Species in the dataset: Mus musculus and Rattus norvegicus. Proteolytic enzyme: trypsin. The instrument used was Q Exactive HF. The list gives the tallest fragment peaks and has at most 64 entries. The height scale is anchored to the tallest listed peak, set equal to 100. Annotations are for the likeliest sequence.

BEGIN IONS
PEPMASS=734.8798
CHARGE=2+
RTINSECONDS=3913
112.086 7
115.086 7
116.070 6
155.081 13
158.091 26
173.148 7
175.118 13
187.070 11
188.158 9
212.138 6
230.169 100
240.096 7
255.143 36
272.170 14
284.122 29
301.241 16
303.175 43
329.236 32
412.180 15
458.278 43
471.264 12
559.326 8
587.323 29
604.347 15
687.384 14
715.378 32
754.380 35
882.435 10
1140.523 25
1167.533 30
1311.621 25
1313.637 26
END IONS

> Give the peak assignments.
ion	m/z
y1 +R	175.12
y2 +P	272.17
y4 +QA	471.26
y7 +PGE	754.38
y8 +Q	882.44
y10 +EE	1140.52
b1 +[TMT6plex]-V	329.24
b2 +E	458.28
b3 +E	587.32
b4 +Q	715.38
y1-NH3	158.09
y2-NH3	255.14
a1	301.24
a3	559.33
a4	687.38
internal PG	155.08
internal GE	187.07
internal PGE	284.12
internal EQPG	412.18
immonium R-NH3	112.09
cleaved tag	230.17

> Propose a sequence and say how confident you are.
[TMT6plex]-VEEQPGEQAPR
Match probability: 99%
Not ruled out: none close